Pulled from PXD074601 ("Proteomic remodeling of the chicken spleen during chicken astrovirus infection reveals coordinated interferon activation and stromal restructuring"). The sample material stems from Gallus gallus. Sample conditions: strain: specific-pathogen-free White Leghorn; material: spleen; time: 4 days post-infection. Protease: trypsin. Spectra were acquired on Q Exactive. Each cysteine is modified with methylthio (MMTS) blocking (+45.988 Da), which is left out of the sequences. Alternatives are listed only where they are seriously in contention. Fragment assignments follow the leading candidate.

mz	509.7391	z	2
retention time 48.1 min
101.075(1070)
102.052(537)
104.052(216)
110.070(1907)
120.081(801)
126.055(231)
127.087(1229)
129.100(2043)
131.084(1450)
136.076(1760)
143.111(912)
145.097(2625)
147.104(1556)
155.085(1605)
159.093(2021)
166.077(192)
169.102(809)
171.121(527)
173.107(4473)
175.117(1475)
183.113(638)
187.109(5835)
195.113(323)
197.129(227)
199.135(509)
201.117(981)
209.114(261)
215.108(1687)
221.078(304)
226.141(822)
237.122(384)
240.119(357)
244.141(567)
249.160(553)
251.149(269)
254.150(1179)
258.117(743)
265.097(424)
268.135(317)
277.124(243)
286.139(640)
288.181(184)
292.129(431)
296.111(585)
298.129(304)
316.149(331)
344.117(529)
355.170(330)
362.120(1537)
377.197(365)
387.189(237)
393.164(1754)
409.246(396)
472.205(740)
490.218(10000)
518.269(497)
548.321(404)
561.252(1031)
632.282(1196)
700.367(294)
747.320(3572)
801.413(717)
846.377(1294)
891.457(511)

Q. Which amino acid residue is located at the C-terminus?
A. K, lysine.

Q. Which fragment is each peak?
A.
y4	490.218
y7	747.320
a2	145.097
y3	393.164
b3-H2O	254.150
y5	561.252
y4-H2O	472.205
int(VDA)	286.139
y2	296.111
int(TVD)	316.149
b4	387.189

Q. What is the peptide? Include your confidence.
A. ATVDAAPPCK, high, 99%